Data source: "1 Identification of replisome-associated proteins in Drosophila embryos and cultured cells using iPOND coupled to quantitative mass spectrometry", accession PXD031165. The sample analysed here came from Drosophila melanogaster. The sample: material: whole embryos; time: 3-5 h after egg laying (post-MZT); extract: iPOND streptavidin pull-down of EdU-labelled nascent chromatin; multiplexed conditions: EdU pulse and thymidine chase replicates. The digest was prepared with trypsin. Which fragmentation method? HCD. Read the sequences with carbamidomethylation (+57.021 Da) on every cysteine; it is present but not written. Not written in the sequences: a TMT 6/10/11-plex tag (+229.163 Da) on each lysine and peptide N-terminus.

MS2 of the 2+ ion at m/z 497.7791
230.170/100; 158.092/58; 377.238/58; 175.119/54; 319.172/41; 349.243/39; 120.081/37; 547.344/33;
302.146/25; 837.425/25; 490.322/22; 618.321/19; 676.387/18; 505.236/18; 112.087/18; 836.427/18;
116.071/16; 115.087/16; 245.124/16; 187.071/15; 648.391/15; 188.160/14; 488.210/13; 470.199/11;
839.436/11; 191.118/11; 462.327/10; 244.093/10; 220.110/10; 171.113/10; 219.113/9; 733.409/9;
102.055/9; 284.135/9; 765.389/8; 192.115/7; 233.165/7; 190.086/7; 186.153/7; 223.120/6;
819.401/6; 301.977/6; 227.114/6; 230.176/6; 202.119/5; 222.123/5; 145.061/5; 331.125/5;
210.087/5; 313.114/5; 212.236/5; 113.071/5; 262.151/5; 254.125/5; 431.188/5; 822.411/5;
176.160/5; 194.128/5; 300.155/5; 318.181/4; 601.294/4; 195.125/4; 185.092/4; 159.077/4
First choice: FIGEGSR
Probability correct: 0.99
Modified residues: only the fixed ones
Elemental formula: C41[13C]4H72N11[15N]O13
Monoisotopic mass: 993.5446 Da
Precursor error: -1.0 ppm
Intensity explained: 71%
Bonds covered: 6 of 6
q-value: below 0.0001
Neutral mass: 993.544 Da
Interpreted peaks: 102.055 [imm. E], 112.087 [imm. R-NH3], 120.081 [imm. F], 145.061 [int. GS], 158.092 [y1-NH3], 159.077 [int. GE-CO], 171.113 [int. IG], 175.119 [y1], 187.071 [int. GE], 230.170 [whole tag], 244.093 [int. GEG], 245.124 [y2-NH3], 262.151 [y2], 300.155 [int. IGE], 302.146 [y3-NH3], 319.172 [y3], 331.125 [int. GEGS], 349.243 [a1], 377.238 [b1], 431.188 [y4-NH3], 462.327 [a2], 488.210 [y5-NH3], 490.322 [b2], 505.236 [y5], 547.344 [b3], 601.294 [y6-NH3], 618.321 [y6], 648.391 [a4], 676.387 [b4], 733.409 [b5]